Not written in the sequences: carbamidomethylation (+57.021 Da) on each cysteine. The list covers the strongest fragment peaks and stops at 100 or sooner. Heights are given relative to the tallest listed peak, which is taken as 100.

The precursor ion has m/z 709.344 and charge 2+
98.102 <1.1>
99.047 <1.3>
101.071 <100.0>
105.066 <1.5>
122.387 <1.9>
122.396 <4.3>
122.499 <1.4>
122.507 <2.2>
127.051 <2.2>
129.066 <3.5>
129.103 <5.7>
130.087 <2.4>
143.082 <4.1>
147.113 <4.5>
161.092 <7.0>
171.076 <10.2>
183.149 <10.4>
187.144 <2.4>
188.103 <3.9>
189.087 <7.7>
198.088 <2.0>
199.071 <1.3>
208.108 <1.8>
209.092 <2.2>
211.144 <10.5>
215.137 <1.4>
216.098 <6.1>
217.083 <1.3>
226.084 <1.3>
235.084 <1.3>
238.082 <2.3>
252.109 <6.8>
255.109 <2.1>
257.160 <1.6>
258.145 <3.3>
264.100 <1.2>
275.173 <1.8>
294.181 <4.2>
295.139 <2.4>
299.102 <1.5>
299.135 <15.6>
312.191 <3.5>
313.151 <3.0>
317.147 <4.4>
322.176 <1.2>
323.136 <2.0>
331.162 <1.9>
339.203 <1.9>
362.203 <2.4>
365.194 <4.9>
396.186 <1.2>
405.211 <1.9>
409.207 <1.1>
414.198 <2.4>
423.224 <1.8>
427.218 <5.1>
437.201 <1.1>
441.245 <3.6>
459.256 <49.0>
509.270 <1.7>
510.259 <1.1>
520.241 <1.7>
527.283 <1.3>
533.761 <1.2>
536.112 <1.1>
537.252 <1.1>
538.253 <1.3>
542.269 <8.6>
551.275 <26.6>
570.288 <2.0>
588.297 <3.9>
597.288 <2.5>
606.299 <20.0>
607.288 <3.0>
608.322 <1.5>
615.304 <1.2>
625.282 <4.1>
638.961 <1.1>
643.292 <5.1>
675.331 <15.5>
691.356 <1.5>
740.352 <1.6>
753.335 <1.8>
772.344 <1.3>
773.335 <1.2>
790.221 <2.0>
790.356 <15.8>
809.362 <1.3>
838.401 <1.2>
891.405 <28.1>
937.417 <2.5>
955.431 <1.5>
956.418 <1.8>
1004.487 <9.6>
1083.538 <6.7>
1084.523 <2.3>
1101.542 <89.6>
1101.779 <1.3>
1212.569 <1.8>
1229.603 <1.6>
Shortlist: {"TSQPLTDSEPSQK": "near certain, 99%"}
Mods: none
Intensity explained: 84%
Backbone bonds with an ion: 11 of 12
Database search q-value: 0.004
Organism: Mus musculus
Observed mass: 1416.673 Da
Stretches of unproven order: T1-S2
Ion assignments:
- 147.11: y1 +K
- 275.17: y2 +Q
- 362.20: y3 +S
- 459.26: y4 +P
- 588.30: y5 +E
- 675.33: y6 +S
- 790.36: y7 +D
- 891.41: y8 +T
- 1004.49: y9 +L
- 1101.54: y10 +P
- 551.28: y10²⁺
- 1229.60: y11 +Q
- 615.30: y11²⁺
- 189.09: b2 +TS
- 317.15: b3 +Q
- 414.20: b4 +P
- 527.28: b5 +L
- 129.10: y1-H2O
- 130.09: y1-NH3
- 257.16: y2-H2O
- 258.15: y2-NH3
- 441.25: y4-H2O
- 570.29: y5-H2O
- 772.34: y7-H2O
- 773.34: y7-NH3
- 437.20: y8-H2O²⁺
- 1083.54: y10-H2O
- 1084.52: y10-NH3
- 542.27: y10-H2O²⁺
- 1212.57: y11-NH3
- 606.30: y11-H2O²⁺
- 171.08: b2-H2O
- 299.14: b3-H2O
- 396.19: b4-H2O
- 509.27: b5-H2O
- 510.26: b5-NH3
- 161.09: a2
- 183.15: int PL-CO
- 188.10: int SQ-CO
- 198.09: int SQ-H2O
- 199.07: int TD-H2O
- 211.14: int PL
- 216.10: int SQ
- 217.08: int TD
- 294.18: int PLT-H2O
- 295.14: int SQP-H2O
- 312.19: int PLT
- 313.15: int SQP
- 339.20: int QPL
- 427.22: int PLTD
- 643.29: int PLTDSE
- 101.07: imm(Q)

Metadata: Species sampled: Mus musculus. Sample conditions: strain: B16F10; material: cells; genotype: stable expression of TurboID-MFN2; extract: streptavidin pull-down of biotinylated proteins. The protein sample was treated with trypsin for digestion. Instrument: Q Exactive; fragmentation: HCD.